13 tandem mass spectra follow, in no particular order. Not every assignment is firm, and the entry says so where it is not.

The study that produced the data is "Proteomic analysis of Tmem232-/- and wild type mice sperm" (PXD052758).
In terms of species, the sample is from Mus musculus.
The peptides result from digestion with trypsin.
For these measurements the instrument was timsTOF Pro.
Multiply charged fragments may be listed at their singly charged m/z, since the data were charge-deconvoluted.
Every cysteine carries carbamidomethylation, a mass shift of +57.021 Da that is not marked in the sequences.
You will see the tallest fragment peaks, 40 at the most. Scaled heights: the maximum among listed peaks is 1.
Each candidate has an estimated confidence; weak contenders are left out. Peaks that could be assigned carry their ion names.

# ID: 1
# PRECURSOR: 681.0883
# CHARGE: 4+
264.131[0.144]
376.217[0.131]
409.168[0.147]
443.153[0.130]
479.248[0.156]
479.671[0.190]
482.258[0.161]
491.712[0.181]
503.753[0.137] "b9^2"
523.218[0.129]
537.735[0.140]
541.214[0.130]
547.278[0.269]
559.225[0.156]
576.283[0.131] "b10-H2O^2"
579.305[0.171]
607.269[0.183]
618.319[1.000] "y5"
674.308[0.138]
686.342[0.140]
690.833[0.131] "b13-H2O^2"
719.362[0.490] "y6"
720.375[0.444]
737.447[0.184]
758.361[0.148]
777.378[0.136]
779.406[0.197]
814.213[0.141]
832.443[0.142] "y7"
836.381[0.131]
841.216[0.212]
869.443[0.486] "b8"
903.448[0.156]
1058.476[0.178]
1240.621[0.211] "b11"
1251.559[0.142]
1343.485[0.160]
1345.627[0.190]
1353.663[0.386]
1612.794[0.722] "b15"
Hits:
#1 AEAHFSLIHYAGTVDYNITGWLDK (prob. 0.90)

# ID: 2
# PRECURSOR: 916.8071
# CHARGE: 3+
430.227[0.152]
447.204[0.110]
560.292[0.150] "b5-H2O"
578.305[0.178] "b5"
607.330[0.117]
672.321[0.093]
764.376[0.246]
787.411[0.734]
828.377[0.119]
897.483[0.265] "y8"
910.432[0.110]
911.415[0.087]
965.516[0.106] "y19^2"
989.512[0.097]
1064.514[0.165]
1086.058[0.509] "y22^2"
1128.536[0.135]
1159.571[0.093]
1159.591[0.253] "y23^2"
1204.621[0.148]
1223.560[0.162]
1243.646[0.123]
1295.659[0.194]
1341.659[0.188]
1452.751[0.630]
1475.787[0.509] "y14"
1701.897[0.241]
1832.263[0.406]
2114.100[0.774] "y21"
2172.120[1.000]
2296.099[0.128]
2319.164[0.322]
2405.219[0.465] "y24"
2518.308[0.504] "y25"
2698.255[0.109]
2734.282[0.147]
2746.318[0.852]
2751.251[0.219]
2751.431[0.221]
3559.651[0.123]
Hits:
#1 VMLSFGPSGATPQPPGVDLPSPSRPEK (prob. 0.90)

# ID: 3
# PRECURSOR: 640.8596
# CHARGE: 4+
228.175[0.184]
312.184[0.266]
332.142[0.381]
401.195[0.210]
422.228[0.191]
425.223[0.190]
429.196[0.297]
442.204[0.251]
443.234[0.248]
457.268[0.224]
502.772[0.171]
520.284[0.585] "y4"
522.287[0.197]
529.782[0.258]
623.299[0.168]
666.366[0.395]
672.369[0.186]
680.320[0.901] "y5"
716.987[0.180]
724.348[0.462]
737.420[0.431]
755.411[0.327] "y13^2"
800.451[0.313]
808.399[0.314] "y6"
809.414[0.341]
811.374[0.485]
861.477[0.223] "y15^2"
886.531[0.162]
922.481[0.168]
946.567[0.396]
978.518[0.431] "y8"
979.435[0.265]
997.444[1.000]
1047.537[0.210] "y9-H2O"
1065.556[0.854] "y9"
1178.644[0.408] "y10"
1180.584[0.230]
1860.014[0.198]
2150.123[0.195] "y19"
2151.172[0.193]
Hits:
#1 ALLLPGHHLVTVMLSGIKCPTFR (prob. 0.90)

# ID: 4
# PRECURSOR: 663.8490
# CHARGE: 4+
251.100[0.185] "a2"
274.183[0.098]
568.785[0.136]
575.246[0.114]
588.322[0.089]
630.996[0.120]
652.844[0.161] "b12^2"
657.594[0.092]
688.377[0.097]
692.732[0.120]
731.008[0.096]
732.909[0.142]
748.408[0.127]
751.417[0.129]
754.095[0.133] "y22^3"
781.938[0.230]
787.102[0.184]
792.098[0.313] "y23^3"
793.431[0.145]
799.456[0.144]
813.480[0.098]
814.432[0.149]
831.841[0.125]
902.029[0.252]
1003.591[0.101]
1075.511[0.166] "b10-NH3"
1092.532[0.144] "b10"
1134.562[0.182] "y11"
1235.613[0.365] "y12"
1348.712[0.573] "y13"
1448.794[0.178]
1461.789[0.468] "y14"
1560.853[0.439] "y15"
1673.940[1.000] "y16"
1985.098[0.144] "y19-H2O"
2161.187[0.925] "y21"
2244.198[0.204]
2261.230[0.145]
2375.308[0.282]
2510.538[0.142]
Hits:
#1 DYNVSANSKLVIITAGARMVSGETR (prob. 0.90)

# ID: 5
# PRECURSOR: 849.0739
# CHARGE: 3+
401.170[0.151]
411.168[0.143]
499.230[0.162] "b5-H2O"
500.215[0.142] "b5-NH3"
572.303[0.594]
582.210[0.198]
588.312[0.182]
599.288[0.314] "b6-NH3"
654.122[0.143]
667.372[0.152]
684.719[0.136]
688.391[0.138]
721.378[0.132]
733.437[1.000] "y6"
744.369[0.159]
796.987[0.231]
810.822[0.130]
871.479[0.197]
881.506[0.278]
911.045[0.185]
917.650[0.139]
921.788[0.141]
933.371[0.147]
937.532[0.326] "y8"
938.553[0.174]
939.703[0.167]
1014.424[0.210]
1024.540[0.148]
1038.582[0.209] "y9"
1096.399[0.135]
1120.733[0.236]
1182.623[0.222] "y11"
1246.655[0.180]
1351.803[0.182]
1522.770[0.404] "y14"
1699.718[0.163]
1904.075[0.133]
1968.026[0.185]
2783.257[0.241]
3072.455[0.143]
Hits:
#1 FNPSAVYEDPQDGSTGFGLFQIR (prob. 0.60)

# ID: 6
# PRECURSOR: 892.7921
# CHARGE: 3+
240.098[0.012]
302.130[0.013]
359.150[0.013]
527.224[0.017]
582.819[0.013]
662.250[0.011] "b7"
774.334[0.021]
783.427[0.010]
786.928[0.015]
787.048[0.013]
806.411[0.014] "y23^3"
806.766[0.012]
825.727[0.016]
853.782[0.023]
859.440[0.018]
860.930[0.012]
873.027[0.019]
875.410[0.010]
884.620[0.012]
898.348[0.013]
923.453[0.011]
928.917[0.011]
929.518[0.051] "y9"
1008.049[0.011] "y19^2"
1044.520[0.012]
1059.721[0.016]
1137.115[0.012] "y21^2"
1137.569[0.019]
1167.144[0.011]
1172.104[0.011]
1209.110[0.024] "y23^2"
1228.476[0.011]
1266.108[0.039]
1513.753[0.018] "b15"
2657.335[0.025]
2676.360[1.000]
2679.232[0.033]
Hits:
#1 TSASGEEANSRPVVQPHPSGSLIIDK (prob. 0.60)

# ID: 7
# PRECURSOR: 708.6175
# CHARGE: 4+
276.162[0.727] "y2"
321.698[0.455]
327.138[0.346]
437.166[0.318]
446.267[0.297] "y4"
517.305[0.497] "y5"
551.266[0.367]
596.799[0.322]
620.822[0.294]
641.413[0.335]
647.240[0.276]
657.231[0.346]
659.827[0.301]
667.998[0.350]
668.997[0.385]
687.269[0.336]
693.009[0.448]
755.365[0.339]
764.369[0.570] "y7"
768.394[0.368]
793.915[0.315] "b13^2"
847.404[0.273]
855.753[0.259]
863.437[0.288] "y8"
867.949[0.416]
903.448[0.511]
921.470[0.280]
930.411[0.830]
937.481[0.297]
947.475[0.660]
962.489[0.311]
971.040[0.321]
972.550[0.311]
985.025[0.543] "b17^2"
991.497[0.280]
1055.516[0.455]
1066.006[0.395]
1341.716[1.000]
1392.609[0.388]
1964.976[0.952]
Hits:
#1 RLLEEVQACFSRPPSVVVSCAGITR (prob. 0.90)

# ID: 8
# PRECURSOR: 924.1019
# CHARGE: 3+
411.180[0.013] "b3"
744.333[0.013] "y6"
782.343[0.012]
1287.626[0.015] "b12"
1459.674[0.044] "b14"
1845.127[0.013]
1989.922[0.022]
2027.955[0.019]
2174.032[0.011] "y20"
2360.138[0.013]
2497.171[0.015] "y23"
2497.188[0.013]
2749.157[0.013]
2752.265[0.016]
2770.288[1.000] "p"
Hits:
#1 CLHSVGQPLTGHGDPVGQWPCNPEK (prob. 0.90)

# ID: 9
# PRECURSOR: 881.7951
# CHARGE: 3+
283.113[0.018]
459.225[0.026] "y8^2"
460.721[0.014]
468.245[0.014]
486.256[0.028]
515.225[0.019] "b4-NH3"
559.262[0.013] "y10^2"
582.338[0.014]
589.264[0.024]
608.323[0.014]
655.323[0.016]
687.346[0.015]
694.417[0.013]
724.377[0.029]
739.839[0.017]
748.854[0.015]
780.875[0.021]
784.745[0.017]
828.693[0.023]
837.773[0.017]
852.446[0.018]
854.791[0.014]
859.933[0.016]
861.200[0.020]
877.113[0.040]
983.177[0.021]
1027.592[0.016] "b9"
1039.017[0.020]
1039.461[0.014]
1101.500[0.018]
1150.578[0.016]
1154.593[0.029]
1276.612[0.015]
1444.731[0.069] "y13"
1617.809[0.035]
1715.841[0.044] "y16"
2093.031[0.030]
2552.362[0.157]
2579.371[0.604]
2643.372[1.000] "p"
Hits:
#1 M[+15.9949]REVLLGIVGDLTIAESNCPRGAR (prob. 0.60)

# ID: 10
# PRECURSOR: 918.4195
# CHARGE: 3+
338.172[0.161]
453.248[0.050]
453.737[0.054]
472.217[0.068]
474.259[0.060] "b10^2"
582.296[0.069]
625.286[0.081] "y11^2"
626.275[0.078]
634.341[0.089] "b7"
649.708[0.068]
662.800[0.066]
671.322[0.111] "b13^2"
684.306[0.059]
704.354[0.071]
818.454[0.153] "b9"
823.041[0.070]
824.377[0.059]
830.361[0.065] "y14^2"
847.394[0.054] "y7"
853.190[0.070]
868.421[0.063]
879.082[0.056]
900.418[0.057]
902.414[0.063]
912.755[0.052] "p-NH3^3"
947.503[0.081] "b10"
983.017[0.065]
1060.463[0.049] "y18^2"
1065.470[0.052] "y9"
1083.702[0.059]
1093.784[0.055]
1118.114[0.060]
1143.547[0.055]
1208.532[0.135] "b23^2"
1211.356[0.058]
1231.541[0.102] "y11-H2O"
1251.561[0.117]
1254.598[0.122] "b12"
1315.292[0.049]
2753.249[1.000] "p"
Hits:
#1 AAGSPHLALEFCSYPSSMSGHIDYR (prob. 0.90)

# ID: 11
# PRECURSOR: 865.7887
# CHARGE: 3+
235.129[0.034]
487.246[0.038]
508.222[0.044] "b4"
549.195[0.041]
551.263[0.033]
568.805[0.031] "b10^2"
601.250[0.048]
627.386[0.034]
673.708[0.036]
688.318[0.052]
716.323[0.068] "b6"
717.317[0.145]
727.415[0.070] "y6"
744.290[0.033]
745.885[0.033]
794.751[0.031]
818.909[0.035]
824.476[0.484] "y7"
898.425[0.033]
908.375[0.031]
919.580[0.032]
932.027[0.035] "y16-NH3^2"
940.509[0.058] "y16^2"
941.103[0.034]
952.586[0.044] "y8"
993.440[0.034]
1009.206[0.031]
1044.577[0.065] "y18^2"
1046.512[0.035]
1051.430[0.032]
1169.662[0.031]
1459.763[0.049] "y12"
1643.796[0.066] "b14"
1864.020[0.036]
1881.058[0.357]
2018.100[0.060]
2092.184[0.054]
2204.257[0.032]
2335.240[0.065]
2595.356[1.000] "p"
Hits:
#1 TCFVAHPPIITENYKPPWVGLR (prob. 0.90)

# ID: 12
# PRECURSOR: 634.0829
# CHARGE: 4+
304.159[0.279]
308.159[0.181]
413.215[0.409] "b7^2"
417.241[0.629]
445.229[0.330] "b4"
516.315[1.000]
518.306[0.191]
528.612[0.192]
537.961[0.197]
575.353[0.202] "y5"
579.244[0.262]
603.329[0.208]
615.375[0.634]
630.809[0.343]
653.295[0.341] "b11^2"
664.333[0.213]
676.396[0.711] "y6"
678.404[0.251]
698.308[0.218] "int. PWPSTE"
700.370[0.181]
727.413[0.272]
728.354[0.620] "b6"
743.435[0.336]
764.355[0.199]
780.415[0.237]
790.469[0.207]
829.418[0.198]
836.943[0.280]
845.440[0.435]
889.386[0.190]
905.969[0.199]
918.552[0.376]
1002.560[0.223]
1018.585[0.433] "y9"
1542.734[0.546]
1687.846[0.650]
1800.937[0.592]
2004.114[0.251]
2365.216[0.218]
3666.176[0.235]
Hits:
#1 HHGIPWPSTEYPITQLTSSIIR (prob. 0.90)

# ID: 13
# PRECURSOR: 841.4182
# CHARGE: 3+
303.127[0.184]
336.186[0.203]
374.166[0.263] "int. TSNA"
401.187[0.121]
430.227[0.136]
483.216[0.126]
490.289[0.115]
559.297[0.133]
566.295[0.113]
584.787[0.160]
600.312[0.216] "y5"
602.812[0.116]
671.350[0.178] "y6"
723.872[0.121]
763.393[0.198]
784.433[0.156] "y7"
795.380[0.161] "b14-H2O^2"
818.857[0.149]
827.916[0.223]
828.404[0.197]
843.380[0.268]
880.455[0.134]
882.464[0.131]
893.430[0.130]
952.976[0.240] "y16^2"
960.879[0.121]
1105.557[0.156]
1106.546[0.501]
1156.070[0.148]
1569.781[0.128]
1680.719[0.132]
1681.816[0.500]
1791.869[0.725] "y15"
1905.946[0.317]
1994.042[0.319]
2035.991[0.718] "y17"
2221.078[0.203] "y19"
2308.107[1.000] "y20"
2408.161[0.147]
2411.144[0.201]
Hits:
#1 ITSNAMINACRDFLMLAQTHSK (prob. 0.90)